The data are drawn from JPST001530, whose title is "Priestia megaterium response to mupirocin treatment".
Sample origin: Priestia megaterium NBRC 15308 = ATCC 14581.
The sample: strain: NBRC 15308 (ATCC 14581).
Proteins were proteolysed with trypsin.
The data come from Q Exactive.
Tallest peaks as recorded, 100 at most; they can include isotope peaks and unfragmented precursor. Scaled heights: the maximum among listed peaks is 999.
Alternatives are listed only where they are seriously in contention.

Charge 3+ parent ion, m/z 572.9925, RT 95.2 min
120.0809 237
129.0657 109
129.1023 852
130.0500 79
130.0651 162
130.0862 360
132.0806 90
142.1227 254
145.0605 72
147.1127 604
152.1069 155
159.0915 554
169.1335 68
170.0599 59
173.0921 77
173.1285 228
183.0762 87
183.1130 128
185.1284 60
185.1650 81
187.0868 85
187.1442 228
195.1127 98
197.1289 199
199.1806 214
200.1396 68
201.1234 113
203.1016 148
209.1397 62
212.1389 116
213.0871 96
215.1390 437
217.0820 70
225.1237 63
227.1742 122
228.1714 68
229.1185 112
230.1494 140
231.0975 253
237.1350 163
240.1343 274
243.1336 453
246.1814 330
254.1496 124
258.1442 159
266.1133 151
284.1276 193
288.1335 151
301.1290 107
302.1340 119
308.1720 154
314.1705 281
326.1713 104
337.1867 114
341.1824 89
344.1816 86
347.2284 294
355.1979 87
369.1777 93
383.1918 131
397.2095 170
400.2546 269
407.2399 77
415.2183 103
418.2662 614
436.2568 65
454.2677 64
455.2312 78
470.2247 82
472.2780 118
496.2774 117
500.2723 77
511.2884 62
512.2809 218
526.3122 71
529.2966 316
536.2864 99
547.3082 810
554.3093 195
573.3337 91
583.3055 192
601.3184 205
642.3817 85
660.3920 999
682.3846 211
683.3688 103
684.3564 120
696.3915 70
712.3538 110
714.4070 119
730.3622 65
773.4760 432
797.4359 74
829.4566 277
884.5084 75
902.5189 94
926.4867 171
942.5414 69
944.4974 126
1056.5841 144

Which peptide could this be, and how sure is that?
LTKEELTELLEATVK [0.99]

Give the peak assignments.
- y1-18, 129.1023
- y1-17, 130.0862
- y1, 147.1127
- int(AT), 173.0921
- a2, 187.1442
- b2-18, 197.1289
- int(LL-28), 199.1806
- y4-17^2, 201.1234
- int(TE-28), 203.1016
- int(TK-18), 212.1389
- int(TE-18), 213.0871
- b2, 215.1390
- int(EL-18), 225.1237
- int(LL), 227.1742
- y2-18, 228.1714
- int(TK), 230.1494
- int(TE), 231.0975
- int(EL), 243.1336
- y2, 246.1814
- int(EAT), 302.1340
- int(LEA), 314.1705
- int(ELT-18), 326.1713
- int(ELT), 344.1816
- y3, 347.2284
- y4-18, 400.2546
- int(LEAT), 415.2183
- y4, 418.2662
- b4-18, 454.2677
- b4, 472.2780
- int(KEEL), 500.2723
- b9^2, 529.2966
- y5, 547.3082
- b5-18, 583.3055
- b5, 601.3184
- y6-18, 642.3817
- y6, 660.3920
- b6-18, 696.3915
- b6, 714.4070
- y7, 773.4760
- b7-18, 797.4359
- y8-18, 884.5084
- y8, 902.5189
- b8-18, 926.4867
- b8, 944.4974
Another precursor seems to contribute: GSIDTWNLFGLHVEK (3+), giving b2 145.0605, b3 258.1442, y4 512.2809, y6 682.3846, y7 829.4566, y8 942.5414, y9 1056.5841